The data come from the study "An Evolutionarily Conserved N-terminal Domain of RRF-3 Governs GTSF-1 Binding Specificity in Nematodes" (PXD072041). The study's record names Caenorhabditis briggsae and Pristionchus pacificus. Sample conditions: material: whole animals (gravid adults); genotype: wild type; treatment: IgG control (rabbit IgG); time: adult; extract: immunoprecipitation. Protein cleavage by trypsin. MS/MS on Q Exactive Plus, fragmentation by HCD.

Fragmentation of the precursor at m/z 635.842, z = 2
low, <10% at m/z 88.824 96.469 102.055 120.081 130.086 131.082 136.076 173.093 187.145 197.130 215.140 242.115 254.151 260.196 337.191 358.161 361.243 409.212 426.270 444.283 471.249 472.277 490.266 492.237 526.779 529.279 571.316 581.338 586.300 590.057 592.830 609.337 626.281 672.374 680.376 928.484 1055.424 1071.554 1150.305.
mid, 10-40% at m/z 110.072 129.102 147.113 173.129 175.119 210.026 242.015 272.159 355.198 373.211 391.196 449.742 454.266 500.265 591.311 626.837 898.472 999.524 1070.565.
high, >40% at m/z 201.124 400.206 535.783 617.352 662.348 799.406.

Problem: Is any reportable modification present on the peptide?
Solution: No modification to report.

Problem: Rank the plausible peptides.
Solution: SLATVHATVSER, 0.99

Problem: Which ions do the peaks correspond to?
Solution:
175.119 y1
391.196 y3
490.266 y4
591.311 y5
662.348 y6
799.406 y7
400.206 y7^2+
898.472 y8
449.742 y8^2+
999.524 y9
500.265 y9^2+
1070.565 y10
535.783 y10^2+
201.124 b2
272.159 b3
373.211 b4
472.277 b5
609.337 b6
680.376 b7
526.779 y10-H2O^2+
254.151 b3-H2O
355.198 b4-H2O
454.266 b5-H2O
173.129 a2
444.283 a5
581.338 a6
626.837 precursor-H2O^2+
173.093 int AT
102.055 imm(E)
110.072 imm(H)

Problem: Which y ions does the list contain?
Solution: y1, y3, y4, y5, y6, y7, y8, y9 and y10.

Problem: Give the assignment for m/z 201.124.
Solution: At m/z 201.124: b2, corresponding to the first 2 residues (SL), charge 1+.

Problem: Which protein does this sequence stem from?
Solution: Nid-1 (WBGene00091438, A0A2A6C9R9, Pristionchus pacificus), residues 525 to 536.